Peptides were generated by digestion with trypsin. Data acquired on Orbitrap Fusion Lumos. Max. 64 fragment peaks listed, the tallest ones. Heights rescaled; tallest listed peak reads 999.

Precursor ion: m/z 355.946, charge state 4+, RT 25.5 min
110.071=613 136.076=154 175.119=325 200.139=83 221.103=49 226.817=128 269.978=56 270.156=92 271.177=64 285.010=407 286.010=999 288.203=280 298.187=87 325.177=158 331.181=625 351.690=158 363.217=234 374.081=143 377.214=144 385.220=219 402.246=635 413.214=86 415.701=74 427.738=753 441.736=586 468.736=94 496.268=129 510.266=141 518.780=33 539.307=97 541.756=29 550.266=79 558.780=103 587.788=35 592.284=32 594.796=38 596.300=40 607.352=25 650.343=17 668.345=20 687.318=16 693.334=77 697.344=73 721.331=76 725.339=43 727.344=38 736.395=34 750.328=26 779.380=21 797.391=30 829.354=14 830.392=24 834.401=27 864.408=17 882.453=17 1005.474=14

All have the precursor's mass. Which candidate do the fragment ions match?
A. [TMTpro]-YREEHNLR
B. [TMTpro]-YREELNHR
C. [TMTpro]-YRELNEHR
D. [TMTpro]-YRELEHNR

[TMTpro]-YREEHNLR, choice A.

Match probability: 99%
Identified fragments: 110.071 is Imm-H | 136.076 is Imm-Y | 175.119 is y1 | 270.156 is y4^2+ | 271.177 is y2-NH3 | 288.203 is y2 | 351.690 is precursor-NH3^4+ | 377.214 is b3^2+ | 385.220 is y3-NH3 | 402.246 is y3 | 441.736 is b4^2+ | 468.736 is y7-NH3^2+ | 510.266 is b5^2+ | 539.307 is y4 | 607.352 is b2-NH3 | 650.343 is y5-H2O | 668.345 is y5 | 736.395 is b3-NH3 | 779.380 is y6-H2O | 797.391 is y6